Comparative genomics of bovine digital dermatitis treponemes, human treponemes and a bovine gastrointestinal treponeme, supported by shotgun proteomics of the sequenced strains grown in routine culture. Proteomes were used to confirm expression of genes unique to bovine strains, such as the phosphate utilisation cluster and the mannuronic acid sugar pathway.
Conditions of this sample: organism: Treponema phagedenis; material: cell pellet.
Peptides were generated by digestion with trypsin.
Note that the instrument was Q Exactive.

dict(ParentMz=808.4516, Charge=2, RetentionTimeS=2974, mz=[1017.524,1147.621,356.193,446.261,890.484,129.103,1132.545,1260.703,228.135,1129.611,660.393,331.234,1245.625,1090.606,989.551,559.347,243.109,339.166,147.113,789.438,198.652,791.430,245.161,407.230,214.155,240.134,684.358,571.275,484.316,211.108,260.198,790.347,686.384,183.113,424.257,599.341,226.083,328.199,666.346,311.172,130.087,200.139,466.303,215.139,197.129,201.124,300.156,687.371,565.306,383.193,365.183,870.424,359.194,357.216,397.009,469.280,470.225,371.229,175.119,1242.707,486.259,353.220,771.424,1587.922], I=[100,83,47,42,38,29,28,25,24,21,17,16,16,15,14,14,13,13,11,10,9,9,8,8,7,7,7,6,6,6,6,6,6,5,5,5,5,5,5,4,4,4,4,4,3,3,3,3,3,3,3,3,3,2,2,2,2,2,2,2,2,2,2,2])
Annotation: 147.113 is y(1) +K; 260.198 is y(2) +I; 331.234 is y(3) +A; 446.261 is y(4) +D; 559.347 is y(5) +I; 660.393 is y(6) +T; 789.438 is y(7) +E; 890.484 is y(8) +T; 989.551 is y(9) +V; 1090.606 is y(10) +T; 1147.621 is y(11) +G; 1260.703 is y(12) +I; 228.135 is b(2) +LN; 356.193 is b(3) +Q; 469.280 is b(4) +I; 129.103 is y(1)-H2O; 130.087 is y(1)-NH3; 771.424 is y(7)-H2O; 1129.611 is y(11)-H2O; 565.306 is y(11)-H2O^2; 211.108 is b(2)-NH3; 339.166 is b(3)-NH3; 200.139 is a(2); 328.199 is a(3); 183.113 is int. TV-H2O; 197.129 is int. TI-H2O; 201.124 is int. TV; 215.139 is int. TI; 243.109 is int. NQ; 300.156 is int. IDA; 359.194 is int. GTVT; 371.229 is int. IGTV
Potential peptides:
1. LNQIGTVTETIDAIK 99%
Error: +3.6 ppm | Share of listed intensity explained: 63% | Source protein: Enolase (eno, A0AAE6M6D2) | Measured neutral mass: 1614.889 Da